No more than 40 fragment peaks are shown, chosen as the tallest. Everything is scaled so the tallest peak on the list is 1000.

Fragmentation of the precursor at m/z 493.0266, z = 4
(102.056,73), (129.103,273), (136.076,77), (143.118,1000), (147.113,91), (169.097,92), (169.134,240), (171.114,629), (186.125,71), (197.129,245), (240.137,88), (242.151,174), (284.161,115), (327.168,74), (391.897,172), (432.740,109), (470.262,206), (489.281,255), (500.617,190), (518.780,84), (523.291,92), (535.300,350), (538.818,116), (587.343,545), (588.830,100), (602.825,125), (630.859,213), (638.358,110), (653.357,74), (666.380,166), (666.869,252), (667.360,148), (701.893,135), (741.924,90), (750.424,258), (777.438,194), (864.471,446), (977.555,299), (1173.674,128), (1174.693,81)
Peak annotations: E immonium 102.056; y1-H2O 129.103; a2 143.118; y1 147.113; internal PA 169.097; internal PV-CO 169.134; b2 171.114; internal GK 186.125; internal PV 197.129; internal PAA 240.137; b3 242.151; internal SPV 284.161; internal PAAS 327.168; y12^3+ 391.897; y9^2+ 432.740; b5 470.262; y10^2+ 489.281; y16^3+ 500.617; internal PAASPV 523.291; y5 535.300; y11^2+ 538.818; y12^2+ 587.343; y13^2+ 630.859; b7 638.358; y14^2+ 666.380; y15^2+ 701.893; y16^2+ 750.424; y8 777.438; y9 864.471; y10 977.555; y12 1173.674
Best hit: AVAVEPAASPVLSGGKPGPHK [fairly confident]
Modified residues: none | Elemental formula: C88H145N25O26 | Calculated mass: 1968.0793 Da | Precursor error: -1.0 ppm | Intensity explained: 87% | Observed mass: 1968.077 Da | Residues whose order the peaks leave open: A1-V2, V4-E5, G14-K16, P17-H20

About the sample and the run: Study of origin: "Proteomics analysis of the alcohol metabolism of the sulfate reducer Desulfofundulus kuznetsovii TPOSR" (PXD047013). This sample is of Desulfofundulus sp. TPOSR origin. Experimental condition: strain: TPOSR (DSM 110707); genome: GCF_011393055.1; material: cells; treatment: lactate (20 mM) as electron donor; time: mid-exponential phase. Digestion was done with trypsin. Run on Orbitrap Exploris 480, fragmented with HCD.